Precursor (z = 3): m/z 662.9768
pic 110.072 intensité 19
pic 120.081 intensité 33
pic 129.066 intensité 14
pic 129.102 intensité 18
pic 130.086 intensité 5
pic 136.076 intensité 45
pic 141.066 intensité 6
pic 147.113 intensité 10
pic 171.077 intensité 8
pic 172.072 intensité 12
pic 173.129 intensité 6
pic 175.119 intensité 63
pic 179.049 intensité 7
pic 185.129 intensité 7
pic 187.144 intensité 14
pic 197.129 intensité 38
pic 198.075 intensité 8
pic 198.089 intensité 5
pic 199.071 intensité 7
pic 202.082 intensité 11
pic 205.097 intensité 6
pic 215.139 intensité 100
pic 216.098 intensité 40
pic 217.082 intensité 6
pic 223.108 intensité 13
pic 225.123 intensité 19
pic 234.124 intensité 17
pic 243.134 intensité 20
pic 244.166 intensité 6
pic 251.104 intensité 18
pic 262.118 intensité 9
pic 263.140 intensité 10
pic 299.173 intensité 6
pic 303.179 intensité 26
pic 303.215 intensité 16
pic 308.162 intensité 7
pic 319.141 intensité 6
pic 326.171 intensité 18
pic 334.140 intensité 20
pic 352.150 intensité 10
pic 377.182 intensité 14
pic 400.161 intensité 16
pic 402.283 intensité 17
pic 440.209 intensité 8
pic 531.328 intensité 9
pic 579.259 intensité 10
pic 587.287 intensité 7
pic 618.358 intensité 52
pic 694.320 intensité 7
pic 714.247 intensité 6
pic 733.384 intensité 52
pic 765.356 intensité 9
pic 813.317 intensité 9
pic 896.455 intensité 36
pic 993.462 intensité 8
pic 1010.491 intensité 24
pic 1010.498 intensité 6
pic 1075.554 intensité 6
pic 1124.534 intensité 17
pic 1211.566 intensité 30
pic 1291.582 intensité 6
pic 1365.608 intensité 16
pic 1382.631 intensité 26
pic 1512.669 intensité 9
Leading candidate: ELTNFGNSNNYDSEVKR
Chance of being right: 99%
Modified residues: none; Monoisotopic mass: 1985.9079 Da; Error: +0.3 ppm; Bond coverage: 13 of 16; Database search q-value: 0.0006; Order not shown by the fragments: E1-L2, T3-N4, G6-N7
Peak labels: [(215.139, "a2"), (175.119, "y1"), (733.384, "y6"), (618.358, "y5"), (136.076, "imm(Y)"), (216.098, "int. TN"), (896.455, "y7"), (120.081, "imm(F)"), (1211.566, "y10"), (1382.631, "y12"), (1010.491, "y8"), (243.134, "b2"), (225.123, "b2-H2O"), (326.171, "b3-H2O"), (234.124, "int. NF-CO"), (402.283, "y3"), (1124.534, "y9"), (1365.608, "y12-NH3"), (303.215, "y2"), (172.072, "int. GN"), (202.082, "int. NS"), (1512.669, "y13-NH3"), (262.118, "int. NF"), (531.328, "y4"), (765.356, "y13++"), (993.462, "y8-NH3"), (199.071, "int. SE-H2O"), (587.287, "b5-H2O"), (217.082, "int. SE"), (319.141, "int. NFG"), (205.097, "int. FG"), (198.089, "int. TN-H2O")]

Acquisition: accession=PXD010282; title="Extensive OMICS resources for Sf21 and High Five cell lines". The study's record names Spodoptera frugiperda and Trichoplusia ni. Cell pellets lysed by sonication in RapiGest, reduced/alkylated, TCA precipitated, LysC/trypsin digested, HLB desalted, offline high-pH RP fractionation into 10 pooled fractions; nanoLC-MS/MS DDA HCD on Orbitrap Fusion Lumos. Experimental condition: strain: Sf21; material: cells; extract: tryptic peptides, high pH reversed-phase prefractionated; method: MaxQuant Andromeda peak list, HCD FTMS. Digestion was done with trypsin. Fragment peaks have been charge-reduced to 1+ wherever their charge could be determined.